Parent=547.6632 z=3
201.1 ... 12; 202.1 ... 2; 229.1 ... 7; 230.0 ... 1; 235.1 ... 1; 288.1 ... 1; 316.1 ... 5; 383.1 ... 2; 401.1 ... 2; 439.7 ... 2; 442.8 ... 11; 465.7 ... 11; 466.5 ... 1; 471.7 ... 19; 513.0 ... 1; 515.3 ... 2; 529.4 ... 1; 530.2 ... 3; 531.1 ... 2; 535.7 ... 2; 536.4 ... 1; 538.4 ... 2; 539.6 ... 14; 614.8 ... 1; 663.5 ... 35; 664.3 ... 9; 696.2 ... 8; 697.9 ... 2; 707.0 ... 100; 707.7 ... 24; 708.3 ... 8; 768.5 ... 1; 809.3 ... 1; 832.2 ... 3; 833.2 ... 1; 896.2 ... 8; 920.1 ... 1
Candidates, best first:
1. DISPQAPVHILIIPK (99%)
Molecular formula: C77H129N19O20
Calculated monoisotopic mass: 1639.9661 Da
Mass error: +1.0 ppm
Matched intensity: 68%
Cleavages seen: 4 of 14
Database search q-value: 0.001
Protein match: HIT domain-containing protein (KP509_17G033200, A0A8T2STC2)
Location: 47-61
Taxon: Ceratopteris richardii
Order not fixed by the main ion series: D1-I2, P4-H9, L11-K15
Ions assigned: a2 (201.1), b2 (229.1), b3 (316.1), y12^3 (442.8), y13-H2O^3 (465.7), y13^3 (471.7), b10^2 (530.2), y12^2 (663.5), y6 (696.2), y13^2 (707.0)

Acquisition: organism=Ceratopteris richardii. Protease used: trypsin. What were the spectra measured on? Orbitrap Fusion. MS2 resolution: low (0.5 m/z tolerance).